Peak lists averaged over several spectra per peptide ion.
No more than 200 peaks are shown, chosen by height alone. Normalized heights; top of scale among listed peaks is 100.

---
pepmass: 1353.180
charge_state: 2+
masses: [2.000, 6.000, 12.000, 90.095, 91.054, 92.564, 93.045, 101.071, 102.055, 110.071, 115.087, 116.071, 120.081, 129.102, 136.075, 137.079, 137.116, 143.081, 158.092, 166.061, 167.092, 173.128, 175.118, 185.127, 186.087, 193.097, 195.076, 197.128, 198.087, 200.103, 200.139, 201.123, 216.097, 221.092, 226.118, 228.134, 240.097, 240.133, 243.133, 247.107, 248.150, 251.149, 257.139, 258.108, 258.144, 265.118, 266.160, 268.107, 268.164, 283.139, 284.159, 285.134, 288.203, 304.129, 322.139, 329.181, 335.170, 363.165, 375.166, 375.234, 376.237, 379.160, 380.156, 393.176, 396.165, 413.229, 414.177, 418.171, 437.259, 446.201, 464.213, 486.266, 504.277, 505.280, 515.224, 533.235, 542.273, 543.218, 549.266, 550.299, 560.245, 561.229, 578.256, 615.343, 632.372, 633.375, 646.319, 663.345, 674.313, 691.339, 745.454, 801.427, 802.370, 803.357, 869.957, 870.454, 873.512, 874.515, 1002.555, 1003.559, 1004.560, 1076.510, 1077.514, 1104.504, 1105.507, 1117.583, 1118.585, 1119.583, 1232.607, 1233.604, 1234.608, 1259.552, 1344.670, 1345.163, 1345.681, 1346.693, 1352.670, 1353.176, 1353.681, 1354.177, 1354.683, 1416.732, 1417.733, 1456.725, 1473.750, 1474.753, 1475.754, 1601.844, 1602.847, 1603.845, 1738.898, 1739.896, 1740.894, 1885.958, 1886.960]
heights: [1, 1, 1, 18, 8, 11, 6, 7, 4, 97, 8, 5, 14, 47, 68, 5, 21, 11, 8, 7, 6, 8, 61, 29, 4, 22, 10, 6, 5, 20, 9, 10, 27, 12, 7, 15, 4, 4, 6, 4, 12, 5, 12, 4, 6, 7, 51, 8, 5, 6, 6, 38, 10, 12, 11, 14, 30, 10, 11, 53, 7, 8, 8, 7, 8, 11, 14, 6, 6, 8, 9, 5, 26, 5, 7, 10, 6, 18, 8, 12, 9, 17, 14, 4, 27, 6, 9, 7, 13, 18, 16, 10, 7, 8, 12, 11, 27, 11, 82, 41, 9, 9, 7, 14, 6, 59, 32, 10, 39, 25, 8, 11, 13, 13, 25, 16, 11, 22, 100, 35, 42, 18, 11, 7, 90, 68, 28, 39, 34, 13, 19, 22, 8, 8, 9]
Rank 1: AAGYTNIEFHKGALDDEQLKESIR
Assignment confidence: 99%
Modified residues: none; Matched intensity: 78%; Source protein: D-3-phosphoglycerate dehydrogenase (serA, P0A9T0); Position in protein: 29-52
Labelled peaks:
ion	m/z
immonium Q	101.07
immonium E	102.06
immonium H	110.07
a2	115.09
immonium F	120.08
immonium Y	136.08
immonium Y 13C	137.08
b2	143.08
y1-NH3	158.09
internal SI-CO	173.13
y1	175.12
internal AL	185.13
internal GY-CO	193.10
internal TN-H2O	198.09
b3	200.10
internal NI-CO	200.14
internal SI	201.12
internal TN	216.10
internal GY	221.09
internal NI	228.13
internal EQ-H2O	240.10
internal KE-H2O	240.13
internal IE	243.13
internal YT-H2O	247.11
internal FH-CO	257.14
internal EQ	258.11
internal KE	258.14
internal YT	265.12
internal HK	266.16
internal FH	285.13
y2	288.20
internal GYT-H2O	304.13
internal GYT	322.14
internal TNI	329.18
a4	335.17
b4	363.17
y3	375.23
y3 13C	376.24
internal YTN	379.16
internal AGYT	393.18
internal EFH-H2O	396.17
internal FHK	413.23
internal EFH	414.18
b5-H2O	446.20
b5	464.21
y4-H2O	486.27
y4	504.28
y4 13C	505.28
internal EFHK	542.27
b6-H2O	560.25
b6-NH3	561.23
b6	578.26
y5-NH3	615.34
y5	632.37
y5 13C	633.38
a7	663.35
b7-NH3	674.31
b7	691.34
y6	745.45
y14++	801.43
b8-H2O	802.37
b8-NH3	803.36
y15++	869.96
y15++ 13C	870.45
y7	873.51
y7 13C	874.52
y8	1002.56
y8 13C	1003.56
y8 13C2	1004.56
a10	1076.51
a10 13C	1077.51
b10	1104.50
b10 13C	1105.51
y9	1117.58
y9 13C	1118.59
y9 13C2	1119.58
b11	1232.61
b11 13C	1233.60
b11 13C2	1234.61
prec-NH3++	1344.67
prec-NH3++ 13C	1345.16
prec-NH3++ 13C2	1345.68
prec++	1353.18
y12	1416.73
y12 13C	1417.73
b14-NH3	1456.73
b14	1473.75
b14 13C	1474.75
b14 13C2	1475.75
y14	1601.84
y14 13C	1602.85
y14 13C2	1603.85
y15	1738.90
y15 13C	1739.90
y15 13C2	1740.89
y16	1885.96
y16 13C	1886.96

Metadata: The origin of the sample is Escherichia coli. Precursors were fragmented using HCD.